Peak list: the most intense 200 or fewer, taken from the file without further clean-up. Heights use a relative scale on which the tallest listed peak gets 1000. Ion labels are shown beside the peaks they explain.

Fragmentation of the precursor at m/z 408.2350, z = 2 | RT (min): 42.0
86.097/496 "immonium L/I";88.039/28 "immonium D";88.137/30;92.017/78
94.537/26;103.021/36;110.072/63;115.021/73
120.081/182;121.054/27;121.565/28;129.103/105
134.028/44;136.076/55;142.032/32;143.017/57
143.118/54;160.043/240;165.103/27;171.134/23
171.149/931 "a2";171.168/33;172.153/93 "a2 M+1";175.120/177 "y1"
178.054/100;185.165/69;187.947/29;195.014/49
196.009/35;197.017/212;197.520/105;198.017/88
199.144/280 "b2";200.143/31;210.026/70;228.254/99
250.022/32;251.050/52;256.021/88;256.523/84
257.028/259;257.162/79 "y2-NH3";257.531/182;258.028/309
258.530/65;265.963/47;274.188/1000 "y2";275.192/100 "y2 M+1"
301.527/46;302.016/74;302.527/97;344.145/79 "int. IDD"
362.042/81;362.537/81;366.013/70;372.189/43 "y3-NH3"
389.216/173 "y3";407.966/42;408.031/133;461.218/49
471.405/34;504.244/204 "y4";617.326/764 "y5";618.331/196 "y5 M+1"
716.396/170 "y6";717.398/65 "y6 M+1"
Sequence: VVIDDVR
Posterior probability: 0.99
Not ruled out: n/a
Molecular formula: C35H62N10O12
Backbone bonds with an ion: 6 of 6
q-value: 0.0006
Neutral mass: 814.455 Da
Order not shown by the fragments: none

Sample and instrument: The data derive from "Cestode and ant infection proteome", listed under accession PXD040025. Derived from Temnothorax nylanderi. The digestion used trypsin. Acquisition details: instrument Q Exactive HF, fragmentation HCD.